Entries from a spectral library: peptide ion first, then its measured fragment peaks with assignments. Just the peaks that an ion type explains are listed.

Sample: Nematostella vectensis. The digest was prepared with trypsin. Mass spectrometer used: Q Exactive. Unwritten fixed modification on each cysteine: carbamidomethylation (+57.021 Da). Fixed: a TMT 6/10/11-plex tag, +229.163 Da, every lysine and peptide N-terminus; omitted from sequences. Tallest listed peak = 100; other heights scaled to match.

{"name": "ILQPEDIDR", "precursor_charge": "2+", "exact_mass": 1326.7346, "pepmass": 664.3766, "peaks": [[101.071,2,"Imm-Q"],[102.055,2,"Imm-E"],[112.087,7,"Imm-R-NH3"],[158.092,8,"y1-NH3"],[175.119,100,"y1"],[199.108,4,"internal-PE-CO"],[201.123,3,"internal-DI-CO"],[227.102,4,"internal-PE"],[229.118,3,"internal-DI"],[230.170,75,"tag ion"],[242.150,3,"internal-LQ"],[273.119,12,"y2-NH3"],[290.146,3,"y2"],[315.259,29,"a1"],[342.129,17,"internal-PED"],[343.254,42,"b1"],[403.229,46,"y3"],[428.343,4,"a2"],[455.213,3,"internal-PEDI"],[456.337,35,"b2"],[518.256,11,"y4"],[556.401,9,"a3"],[570.238,7,"internal-PEDID"],[584.395,53,"b3"],[727.323,7,"y6-NH3"],[744.351,21,"y6"],[810.490,10,"b5"],[855.382,8,"y7-NH3"],[872.410,4,"y7"],[925.517,28,"b6"],[985.493,34,"y8"],[1038.599,3,"b7"],[1153.628,11,"b8"]]}
Assignment confidence: 99%

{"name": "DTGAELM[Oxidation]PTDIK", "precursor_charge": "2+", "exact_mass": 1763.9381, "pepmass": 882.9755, "peaks": [[230.169,100,"tag ion"],[314.134,7,"internal-PTD"],[345.196,33,"b1"],[376.274,66,"y1"],[418.249,8,"a2"],[446.244,12,"b2"],[489.358,81,"y2"],[503.265,9,"b3"],[546.307,10,"a4"],[574.302,20,"b4"],[604.386,10,"y3"],[675.348,9,"a5"],[703.344,54,"b5"],[788.432,9,"a6"],[802.483,47,"y5"],[816.428,42,"b6"],[850.975,36,"precursor-CH4SO^2+"],[885.521,12,"y6-CH4SO"],[899.464,21,"b7-CH4SO"],[963.460,8,"b7"],[998.604,7,"y7-CH4SO"],[1212.590,18,"b10-CH4SO"]]}
Assignment confidence: 99%